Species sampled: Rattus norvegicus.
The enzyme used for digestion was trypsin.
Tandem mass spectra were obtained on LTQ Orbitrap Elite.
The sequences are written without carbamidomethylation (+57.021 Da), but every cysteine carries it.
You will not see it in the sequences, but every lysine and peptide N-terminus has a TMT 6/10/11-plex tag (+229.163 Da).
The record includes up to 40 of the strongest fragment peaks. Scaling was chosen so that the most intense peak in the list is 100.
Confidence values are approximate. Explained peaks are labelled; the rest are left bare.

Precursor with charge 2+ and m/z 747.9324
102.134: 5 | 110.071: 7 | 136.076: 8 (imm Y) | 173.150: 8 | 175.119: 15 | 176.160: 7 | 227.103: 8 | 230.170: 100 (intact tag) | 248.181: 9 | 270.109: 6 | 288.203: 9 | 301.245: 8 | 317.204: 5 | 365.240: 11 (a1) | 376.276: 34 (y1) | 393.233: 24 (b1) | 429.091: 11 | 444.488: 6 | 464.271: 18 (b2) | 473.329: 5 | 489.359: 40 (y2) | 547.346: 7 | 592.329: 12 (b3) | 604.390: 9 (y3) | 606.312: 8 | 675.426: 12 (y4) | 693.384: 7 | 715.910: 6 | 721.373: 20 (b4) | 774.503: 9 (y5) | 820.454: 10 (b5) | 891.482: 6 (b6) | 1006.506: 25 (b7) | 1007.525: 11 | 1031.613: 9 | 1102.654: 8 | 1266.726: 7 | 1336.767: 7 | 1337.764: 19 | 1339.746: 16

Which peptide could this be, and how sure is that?
YAQEVADLK
Certainty: high, 99%
Other contenders: none in contention